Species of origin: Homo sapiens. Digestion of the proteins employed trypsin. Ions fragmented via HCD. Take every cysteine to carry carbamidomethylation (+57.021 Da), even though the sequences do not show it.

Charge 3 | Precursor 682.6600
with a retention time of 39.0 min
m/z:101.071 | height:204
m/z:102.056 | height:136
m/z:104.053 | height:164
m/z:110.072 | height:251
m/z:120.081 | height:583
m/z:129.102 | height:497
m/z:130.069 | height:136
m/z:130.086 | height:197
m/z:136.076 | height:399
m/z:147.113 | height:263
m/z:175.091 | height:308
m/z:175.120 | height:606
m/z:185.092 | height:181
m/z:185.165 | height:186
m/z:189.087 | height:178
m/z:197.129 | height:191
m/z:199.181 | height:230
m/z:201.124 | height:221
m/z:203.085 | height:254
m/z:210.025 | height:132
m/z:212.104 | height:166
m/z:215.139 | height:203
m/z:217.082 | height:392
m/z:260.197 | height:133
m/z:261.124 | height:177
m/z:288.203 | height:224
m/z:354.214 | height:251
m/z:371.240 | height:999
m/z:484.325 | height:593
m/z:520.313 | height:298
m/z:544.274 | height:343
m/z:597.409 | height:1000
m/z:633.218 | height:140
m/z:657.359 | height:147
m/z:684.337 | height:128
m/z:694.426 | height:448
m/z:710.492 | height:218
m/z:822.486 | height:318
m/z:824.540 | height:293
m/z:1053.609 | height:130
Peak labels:
ion	m/z
y1 +R	175.120
y3 +PV	371.240
y4 +L	484.325
y5 +L	597.409
y6 +I	710.492
y7 +N	824.540
y9 +ND	1053.609
b2 +MA	203.085
y3-NH3	354.214
a2	175.091
internal-SP	185.092
internal-TS	189.087
internal-PV	197.129
internal-PN	212.104
internal-DT	217.082
imm. E	102.056
imm. M	104.053
First choice: MAEDTSPNM[Oxidation]NDNILLPVR, 0.75 or M[Oxidation]AEDTSPNMNDNILLPVR, 0.15
From protein: SUN domain-containing protein 5 (SUN5, Q8TC36)
Organism: Homo sapiens